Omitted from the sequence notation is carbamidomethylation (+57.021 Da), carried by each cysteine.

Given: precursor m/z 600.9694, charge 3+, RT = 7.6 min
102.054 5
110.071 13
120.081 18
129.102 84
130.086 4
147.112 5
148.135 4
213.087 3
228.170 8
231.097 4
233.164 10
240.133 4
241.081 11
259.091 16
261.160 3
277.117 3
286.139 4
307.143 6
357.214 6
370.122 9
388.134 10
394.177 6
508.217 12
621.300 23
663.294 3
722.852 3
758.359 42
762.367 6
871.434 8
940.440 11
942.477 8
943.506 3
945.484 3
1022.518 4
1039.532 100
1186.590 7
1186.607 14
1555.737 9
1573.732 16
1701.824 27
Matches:
1. VKEEEFPALHLNSCK | 99%
Chemical formula: C79H125N21O25S
Explained intensity: 90%
Backbone bonds with an ion: 13 of 14
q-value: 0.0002
Precursor neutral mass: 1799.886 Da
Order not fixed by the main ion series: none
Fragment annotation:
imm E: 102.054
imm H: 110.071
imm F: 120.081
y1-H2O: 129.102
y1-NH3: 130.086
y1: 147.112
b2: 228.170
EE-CO internal: 231.097
EE-H2O internal: 241.081
EE internal: 259.091
EF internal: 277.117
y2: 307.143
b3: 357.214
EEE-H2O internal: 370.122
EEE internal: 388.134
y3: 394.177
y4: 508.217
y5: 621.300
y12^2+: 722.852
y6: 758.359
b6: 762.367
y7: 871.434
y8: 942.477
y9-NH3: 1022.518
y9: 1039.532
y10: 1186.607
y13-H2O: 1555.737
y13: 1573.732
y14: 1701.824

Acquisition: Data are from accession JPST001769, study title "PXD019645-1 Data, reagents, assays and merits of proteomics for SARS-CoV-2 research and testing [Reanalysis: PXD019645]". Cleaved with trypsin. Instrument for these spectra: Orbitrap Fusion Lumos.